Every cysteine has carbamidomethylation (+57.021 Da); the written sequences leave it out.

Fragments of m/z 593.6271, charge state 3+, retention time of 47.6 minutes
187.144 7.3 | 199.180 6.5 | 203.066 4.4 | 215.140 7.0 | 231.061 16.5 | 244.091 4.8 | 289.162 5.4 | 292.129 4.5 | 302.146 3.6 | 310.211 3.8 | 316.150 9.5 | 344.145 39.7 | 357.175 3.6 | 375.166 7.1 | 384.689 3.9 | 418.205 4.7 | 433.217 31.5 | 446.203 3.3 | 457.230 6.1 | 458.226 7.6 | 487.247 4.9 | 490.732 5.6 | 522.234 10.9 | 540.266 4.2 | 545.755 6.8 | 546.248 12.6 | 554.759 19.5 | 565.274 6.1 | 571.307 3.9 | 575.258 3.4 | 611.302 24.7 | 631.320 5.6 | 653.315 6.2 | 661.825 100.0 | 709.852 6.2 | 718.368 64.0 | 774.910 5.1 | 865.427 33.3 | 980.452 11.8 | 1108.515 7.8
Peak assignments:
y2 +NR 289.16
y3 +E 418.21
y5 +NV 631.32
y6++ +H 384.69
y7 +P 865.43
y7++ 433.22
y8 +D 980.45
y8++ 490.73
y9 +Q 1108.52
y9++ 554.76
y10++ +I 611.30
y11++ +T 661.83
y12++ +I 718.37
y13++ +I 774.91
b2 +DD 231.06
b3 +I 344.15
b4 +I 457.23
y9-H2O++ 545.76
y9-NH3++ 546.25
y11-NH3++ 653.32
y12-NH3++ 709.85
b5-H2O 540.27
a2 203.07
a3 316.15
internal IT-CO 187.14
internal IT 215.14
internal QD 244.09
internal IQD 357.18
internal TIQD 458.23
Leading candidate: DDIITIQDPHNVENR (high, 99%)
Formula: C74H119N23O28; Calculated monoisotopic mass: 1777.8595 Da; Error: -0.0 ppm; Explained intensity: 89%; Backbone bonds with an ion: 11 of 14; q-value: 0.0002; Species: Schizosaccharomyces pombe; Precursor neutral mass: 1777.859 Da; Residues whose order the peaks leave open: N11-V12, N14-R15

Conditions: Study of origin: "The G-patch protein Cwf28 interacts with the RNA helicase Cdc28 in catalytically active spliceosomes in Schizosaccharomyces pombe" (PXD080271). This one is from Schizosaccharomyces pombe. Conditions of this sample: strain: h- cwf28-TAP::KanMX4; genotype: Cwf28 C-terminally TAP-tagged; material: tandem affinity purification eluate from cells; treatment: bait: Cwf28-TAP; medium: YE + 5S, 32 °C; extract: tandem affinity purification, tryptic digest. Digestion enzyme: trypsin. The instrument in this experiment was LTQ Orbitrap Elite; ions were fragmented by HCD.